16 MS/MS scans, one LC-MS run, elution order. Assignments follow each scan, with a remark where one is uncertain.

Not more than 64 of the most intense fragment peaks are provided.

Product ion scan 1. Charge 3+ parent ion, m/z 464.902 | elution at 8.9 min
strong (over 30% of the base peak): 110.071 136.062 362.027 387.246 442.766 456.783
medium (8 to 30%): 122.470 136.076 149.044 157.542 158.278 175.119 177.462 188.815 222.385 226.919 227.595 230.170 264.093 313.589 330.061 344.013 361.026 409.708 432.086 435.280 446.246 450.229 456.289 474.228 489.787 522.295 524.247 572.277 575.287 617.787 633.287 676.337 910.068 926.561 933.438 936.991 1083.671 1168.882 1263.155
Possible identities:
1. [TMT6plex]-SEETQERER (80%)
2. none of these (20%)
Assigned peaks: 175.119 (y1), 230.170 (whole tag), 409.708 (y6(2+)), 446.246 (b2), 474.228 (y7(2+)), 572.277 (y4-17), 575.287 (b3), 676.337 (b4), 933.438 (b6)

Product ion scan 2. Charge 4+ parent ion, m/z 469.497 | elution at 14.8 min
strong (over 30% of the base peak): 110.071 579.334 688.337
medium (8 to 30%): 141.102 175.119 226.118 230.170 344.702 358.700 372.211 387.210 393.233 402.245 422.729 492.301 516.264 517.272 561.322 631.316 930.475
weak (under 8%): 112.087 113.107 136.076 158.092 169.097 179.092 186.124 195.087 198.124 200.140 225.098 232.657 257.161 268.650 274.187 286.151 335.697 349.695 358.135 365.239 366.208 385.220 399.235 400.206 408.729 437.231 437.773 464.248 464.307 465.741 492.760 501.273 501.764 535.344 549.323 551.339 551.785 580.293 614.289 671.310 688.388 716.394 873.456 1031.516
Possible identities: unassigned

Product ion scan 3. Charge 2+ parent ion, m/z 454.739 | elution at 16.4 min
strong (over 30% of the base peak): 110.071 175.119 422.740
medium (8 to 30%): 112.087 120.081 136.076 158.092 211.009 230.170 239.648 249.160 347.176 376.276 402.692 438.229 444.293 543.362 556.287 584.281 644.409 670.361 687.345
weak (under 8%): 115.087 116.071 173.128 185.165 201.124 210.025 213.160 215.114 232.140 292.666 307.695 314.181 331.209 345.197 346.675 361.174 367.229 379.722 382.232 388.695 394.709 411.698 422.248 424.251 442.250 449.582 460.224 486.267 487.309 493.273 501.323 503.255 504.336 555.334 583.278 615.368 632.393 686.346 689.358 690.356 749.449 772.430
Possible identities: no peptide assigned
A peptide near this m/z would explain some peaks: [TMT6plex]-HGC[Carbamidomethyl]HTVIVGR (3+), giving 175.119 (y1), 232.140 (y2), 331.209 (y3), 424.251 (b2), 444.293 (y4), 543.362 (y5), 584.281 (b3), 644.409 (y6)

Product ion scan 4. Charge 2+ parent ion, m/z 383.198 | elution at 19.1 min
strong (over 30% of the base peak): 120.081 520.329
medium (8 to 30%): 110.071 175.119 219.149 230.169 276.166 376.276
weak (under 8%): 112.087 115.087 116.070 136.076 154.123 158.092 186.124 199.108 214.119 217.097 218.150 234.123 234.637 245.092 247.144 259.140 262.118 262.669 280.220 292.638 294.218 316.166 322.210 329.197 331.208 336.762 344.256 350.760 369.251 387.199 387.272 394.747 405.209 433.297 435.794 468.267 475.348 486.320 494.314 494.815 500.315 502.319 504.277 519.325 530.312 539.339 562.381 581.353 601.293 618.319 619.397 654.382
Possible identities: not identified

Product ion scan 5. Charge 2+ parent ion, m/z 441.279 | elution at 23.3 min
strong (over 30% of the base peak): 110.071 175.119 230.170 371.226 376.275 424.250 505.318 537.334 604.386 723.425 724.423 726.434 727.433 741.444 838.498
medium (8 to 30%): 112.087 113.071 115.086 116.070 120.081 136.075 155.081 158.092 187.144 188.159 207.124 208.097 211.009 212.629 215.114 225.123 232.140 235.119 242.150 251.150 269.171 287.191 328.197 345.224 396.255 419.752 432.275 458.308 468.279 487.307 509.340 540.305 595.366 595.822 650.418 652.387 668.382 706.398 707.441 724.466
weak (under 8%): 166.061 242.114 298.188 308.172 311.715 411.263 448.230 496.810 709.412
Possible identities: none found

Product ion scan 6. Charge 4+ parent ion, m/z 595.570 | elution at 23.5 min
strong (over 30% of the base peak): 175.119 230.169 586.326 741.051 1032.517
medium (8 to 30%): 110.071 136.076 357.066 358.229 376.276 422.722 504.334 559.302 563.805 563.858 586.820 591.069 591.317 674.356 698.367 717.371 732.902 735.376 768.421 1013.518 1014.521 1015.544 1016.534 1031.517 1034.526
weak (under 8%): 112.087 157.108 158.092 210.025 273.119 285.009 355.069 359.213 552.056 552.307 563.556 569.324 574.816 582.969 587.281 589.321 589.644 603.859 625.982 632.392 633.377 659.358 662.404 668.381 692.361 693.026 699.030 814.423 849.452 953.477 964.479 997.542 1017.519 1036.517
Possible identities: no reliable match

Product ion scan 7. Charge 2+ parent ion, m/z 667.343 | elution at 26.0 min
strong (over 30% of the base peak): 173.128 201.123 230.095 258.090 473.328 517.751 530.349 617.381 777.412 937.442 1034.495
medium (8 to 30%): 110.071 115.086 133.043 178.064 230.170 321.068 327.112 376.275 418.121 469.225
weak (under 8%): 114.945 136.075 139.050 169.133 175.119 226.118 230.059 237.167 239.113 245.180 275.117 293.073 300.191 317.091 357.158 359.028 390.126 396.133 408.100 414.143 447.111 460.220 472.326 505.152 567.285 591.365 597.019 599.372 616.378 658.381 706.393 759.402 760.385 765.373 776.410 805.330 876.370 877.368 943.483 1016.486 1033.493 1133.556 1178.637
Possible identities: unknown

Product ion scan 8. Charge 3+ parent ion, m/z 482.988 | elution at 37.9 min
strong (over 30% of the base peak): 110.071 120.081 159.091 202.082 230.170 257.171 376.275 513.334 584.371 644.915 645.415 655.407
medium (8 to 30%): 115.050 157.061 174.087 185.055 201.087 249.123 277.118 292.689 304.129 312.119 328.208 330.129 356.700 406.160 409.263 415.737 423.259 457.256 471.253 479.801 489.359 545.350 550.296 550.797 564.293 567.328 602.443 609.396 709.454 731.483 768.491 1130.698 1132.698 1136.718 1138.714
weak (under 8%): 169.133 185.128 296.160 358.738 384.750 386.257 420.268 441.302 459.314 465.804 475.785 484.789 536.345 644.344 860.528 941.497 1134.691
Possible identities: unassigned

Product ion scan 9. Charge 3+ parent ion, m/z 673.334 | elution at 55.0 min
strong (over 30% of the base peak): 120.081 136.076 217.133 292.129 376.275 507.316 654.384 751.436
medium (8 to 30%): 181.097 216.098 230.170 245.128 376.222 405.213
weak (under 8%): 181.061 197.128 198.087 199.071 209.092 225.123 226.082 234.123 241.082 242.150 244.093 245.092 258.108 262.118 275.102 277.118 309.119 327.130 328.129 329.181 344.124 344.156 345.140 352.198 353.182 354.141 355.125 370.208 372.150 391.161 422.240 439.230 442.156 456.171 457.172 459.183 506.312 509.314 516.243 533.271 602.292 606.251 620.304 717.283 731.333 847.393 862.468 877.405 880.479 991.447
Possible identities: none found

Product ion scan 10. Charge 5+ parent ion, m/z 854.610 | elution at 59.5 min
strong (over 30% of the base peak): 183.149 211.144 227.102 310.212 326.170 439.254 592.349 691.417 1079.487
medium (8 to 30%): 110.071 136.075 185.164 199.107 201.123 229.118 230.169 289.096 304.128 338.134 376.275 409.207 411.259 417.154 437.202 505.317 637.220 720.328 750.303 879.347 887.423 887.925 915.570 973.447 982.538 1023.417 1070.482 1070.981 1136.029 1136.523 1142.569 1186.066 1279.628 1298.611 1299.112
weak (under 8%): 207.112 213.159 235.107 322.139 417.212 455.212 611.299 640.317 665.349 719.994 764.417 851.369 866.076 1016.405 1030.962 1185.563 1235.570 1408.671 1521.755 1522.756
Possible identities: unassigned

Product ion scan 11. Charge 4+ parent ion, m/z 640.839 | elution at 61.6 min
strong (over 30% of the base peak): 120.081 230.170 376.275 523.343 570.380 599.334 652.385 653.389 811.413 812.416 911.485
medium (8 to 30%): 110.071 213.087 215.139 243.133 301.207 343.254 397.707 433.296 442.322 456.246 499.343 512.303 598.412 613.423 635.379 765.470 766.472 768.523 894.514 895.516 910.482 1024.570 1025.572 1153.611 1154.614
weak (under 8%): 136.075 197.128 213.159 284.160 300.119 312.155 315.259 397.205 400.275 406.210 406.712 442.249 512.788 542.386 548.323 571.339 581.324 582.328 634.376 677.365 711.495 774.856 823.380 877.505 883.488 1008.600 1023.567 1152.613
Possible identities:
1. [TMT6plex]-LGYSSSSLSGM[Oxidation]DGWRQRAK[TMT6plex] (50%)
2. [TMT6plex]-GLVVLGFPC[Carbamidomethyl]NQFGHQENGK[TMT6plex] selected as M+1 (10%)
3. none of these (40%)
Assigned peaks for the first candidate: 136.075 (immonium Y), 230.170 (whole tag), 315.259 (a1), 343.254 (b1), 376.275 (y1), 400.275 (b2)
Looks chimeric with: [TMT6plex]-APNSPDVLEIEFK[TMT6plex] (3+), giving 512.303 (b3), 523.343 (y2), 599.334 (b4), 652.385 (y3), 765.470 (y4), 811.413 (b6), 894.514 (y5), 910.482 (b7), 1023.567 (b8), 1152.613 (b9)

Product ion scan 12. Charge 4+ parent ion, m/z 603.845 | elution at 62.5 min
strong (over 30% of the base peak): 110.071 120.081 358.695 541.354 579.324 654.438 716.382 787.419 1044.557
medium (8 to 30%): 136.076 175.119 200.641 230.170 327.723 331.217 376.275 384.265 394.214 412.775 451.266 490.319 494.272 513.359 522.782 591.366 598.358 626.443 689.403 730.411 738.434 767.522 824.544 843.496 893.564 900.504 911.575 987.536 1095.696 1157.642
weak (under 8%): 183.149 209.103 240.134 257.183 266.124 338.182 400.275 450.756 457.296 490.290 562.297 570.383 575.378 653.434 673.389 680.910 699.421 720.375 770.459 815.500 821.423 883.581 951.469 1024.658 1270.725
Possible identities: no confident match
A peptide near this m/z would explain some peaks: [TMT6plex]-TPILLGSLAHQIYR (3+), giving 175.119 (y1), 338.182 (y2), 451.266 (y3), 541.354 (b3), 579.324 (y4), 654.438 (b4), 716.382 (y5), 767.522 (b5), 787.419 (y6), 824.544 (b6), 900.504 (y7), 911.575 (b7), 987.536 (y8), 1024.658 (b8), 1044.557 (y9), 1095.696 (b9), 1157.642 (y10), 1270.725 (y11)

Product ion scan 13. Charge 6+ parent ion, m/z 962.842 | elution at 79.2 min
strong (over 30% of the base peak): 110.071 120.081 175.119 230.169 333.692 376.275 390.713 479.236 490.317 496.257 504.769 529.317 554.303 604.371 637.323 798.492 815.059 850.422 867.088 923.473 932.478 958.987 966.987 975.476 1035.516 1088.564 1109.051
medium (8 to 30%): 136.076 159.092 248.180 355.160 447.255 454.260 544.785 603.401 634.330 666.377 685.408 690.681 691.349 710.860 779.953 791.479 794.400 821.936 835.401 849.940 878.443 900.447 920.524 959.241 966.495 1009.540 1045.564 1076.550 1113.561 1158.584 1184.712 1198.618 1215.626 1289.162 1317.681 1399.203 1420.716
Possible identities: no peptide assigned

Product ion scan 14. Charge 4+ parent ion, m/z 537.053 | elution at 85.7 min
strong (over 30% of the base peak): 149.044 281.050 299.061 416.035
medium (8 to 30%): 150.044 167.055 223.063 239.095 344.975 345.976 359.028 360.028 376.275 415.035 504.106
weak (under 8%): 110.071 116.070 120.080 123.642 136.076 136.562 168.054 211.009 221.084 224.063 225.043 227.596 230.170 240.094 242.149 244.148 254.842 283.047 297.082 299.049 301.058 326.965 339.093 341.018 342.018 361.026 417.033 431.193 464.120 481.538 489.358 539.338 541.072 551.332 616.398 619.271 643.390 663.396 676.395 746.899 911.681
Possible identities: no reliable match

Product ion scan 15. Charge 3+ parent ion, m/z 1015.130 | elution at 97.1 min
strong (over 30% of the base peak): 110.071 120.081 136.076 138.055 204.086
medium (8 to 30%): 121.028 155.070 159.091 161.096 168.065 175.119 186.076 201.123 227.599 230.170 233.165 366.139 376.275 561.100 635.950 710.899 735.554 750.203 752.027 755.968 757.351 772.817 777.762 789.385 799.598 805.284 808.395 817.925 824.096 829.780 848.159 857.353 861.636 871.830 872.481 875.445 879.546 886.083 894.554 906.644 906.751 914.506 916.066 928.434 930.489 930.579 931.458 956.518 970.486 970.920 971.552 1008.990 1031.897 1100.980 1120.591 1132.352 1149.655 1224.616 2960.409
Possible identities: unknown

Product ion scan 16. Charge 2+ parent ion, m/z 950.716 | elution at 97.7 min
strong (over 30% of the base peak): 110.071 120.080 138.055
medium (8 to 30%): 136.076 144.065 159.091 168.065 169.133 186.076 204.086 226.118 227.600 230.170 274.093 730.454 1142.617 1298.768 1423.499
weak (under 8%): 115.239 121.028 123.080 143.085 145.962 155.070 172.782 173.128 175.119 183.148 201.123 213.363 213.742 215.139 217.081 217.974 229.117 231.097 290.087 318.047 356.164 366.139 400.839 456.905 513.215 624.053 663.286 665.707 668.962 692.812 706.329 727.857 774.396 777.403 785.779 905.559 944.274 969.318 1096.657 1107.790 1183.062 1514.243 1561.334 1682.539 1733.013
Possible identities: unknown

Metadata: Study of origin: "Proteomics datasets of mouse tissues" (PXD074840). The sample was prepared from Mus musculus. Tissue-resolved proteome and N-glycoproteome atlas of adult male and female C57BL/6N mice across many tissues. Each tissue was analysed as a TMT 11-plex set of five males and five females plus a pooled reference. Experimental condition: strain: C57BL/6N; sex: male and female mixed in TMT set. Protein cleavage by trypsin. Note that the data were acquired on Orbitrap Exploris 240 with HCD fragmentation.